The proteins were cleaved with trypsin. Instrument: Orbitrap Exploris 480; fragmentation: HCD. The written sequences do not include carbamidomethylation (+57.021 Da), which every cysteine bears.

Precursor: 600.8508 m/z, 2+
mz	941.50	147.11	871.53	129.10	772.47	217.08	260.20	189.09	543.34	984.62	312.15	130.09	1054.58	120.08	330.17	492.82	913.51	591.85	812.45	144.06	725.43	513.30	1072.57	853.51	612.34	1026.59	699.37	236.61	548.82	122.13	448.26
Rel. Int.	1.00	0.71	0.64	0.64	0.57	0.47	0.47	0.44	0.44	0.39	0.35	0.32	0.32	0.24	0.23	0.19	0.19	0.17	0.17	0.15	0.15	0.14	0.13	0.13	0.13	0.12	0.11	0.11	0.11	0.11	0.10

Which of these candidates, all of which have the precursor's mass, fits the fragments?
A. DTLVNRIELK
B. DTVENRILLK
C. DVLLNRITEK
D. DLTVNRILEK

A (DTLVNRIELK). The b and y ion matches total 13 for A, 8 for B, 3 for C and 8 for D.

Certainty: 0.99
Assignments: 941.50 = b8 | 147.11 = y1 | 871.53 = y7 | 129.10 = y1-H2O | 772.47 = y6 | 217.08 = b2 | 260.20 = y2 | 189.09 = a2 | 543.34 = y9^2+ | 984.62 = y8 | 312.15 = b3-H2O | 130.09 = y1-NH3 | 1054.58 = b9 | 330.17 = b3 | 492.82 = y8^2+ | 913.51 = a8 | 591.85 = precursor-H2O^2+ | 812.45 = b7 | 853.51 = y7-H2O | 1026.59 = a9 | 699.37 = b6